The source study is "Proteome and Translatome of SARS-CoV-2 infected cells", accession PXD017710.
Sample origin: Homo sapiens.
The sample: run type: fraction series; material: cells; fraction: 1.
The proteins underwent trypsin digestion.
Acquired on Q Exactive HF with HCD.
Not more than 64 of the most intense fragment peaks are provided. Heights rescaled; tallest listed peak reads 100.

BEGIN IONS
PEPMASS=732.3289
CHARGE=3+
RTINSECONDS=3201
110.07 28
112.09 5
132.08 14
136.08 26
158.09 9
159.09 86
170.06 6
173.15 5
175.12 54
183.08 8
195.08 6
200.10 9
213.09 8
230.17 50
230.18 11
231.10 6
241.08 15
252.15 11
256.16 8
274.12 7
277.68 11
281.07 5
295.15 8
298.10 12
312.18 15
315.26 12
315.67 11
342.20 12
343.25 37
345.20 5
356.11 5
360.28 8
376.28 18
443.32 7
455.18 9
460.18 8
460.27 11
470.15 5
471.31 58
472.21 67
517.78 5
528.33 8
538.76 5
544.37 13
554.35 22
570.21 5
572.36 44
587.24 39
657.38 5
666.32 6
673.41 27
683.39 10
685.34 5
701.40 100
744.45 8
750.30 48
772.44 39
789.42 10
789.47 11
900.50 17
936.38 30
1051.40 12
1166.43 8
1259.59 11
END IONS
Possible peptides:
* [+229.1629]-LQTEAQEDDWYDC[+57.0215]HR | high
Modifications: a TMT 6/10/11-plex tag on the N-terminus and carbamidomethylation on C13; Formula: C90[13C]4H136N25[15N]O33S; Precursor error: +2.7 ppm; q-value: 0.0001; Residues the ladder does not order: none
Peak assignments: 110.07 H immonium, 112.09 R-NH3 immonium, 136.08 Y immonium, 158.09 y1-NH3, 159.09 W immonium, 175.12 y1, 200.10 internal-AQ, 213.09 internal-TE-H2O, 230.17 whole tag, 231.10 internal-TE, 295.15 y2-NH3, 298.10 internal-C[+57.0215]H, 312.18 y2, 315.26 a1, 343.25 b1, 443.32 a2, 455.18 y3-NH3, 460.18 y6-NH3 2+, 471.31 b2, 472.21 y3, 544.37 a3, 554.35 b3-H2O, 570.21 y4-NH3, 572.36 b3, 587.24 y4, 673.41 a4, 683.39 b4-H2O, 701.40 b4, 744.45 a5, 750.30 y5, 772.44 b5, 900.50 b6, 936.38 y6, 1051.40 y7, 1166.43 y8, 1259.59 b9